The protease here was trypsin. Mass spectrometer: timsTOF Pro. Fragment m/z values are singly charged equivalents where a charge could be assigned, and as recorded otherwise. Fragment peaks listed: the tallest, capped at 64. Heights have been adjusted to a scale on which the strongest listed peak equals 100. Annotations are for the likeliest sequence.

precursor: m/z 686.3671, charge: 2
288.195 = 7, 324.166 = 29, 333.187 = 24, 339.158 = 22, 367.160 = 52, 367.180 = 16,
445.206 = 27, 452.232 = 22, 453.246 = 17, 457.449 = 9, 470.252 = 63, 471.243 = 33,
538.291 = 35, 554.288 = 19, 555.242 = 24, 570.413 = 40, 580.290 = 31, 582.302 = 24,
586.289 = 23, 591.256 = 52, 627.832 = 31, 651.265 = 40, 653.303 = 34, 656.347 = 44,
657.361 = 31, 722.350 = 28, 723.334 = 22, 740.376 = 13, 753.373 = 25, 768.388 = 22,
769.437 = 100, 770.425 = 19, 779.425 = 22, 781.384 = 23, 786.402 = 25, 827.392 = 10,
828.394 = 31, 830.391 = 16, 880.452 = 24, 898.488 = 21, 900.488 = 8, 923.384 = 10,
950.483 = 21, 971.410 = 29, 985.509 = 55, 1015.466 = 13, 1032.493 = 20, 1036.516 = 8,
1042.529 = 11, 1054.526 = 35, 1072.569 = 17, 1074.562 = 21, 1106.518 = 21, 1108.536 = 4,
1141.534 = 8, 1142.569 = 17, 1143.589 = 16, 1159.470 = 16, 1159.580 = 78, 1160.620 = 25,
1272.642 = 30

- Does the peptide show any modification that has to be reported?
  No, there is none to report.

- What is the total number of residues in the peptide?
  It contains 12 residues.

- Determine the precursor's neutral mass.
  Result 1370.720 Da; calc: (m/z − 1.00728) × 2.

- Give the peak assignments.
  * 333.187 = y2+
* 470.252 = y3+
* 656.347 = y5+
* 769.437 = y6+
* 898.488 = y7+
* 985.509 = y8+
* 1159.580 = y10+
* 580.290 = y10++
* 1272.642 = y11+
* 880.452 = y7-H2O+
* 1054.526 = y9-H2O+
* 1142.569 = y10-NH3+
* 627.832 = y11-H2O++
* 324.166 = internal-SVH

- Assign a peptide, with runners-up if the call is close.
  - VLSSSEISVHWK [0.99]

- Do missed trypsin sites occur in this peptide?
  No.

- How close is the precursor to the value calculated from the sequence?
  The calculated m/z equals 686.3670; accordingly, the error equals +0.2 ppm.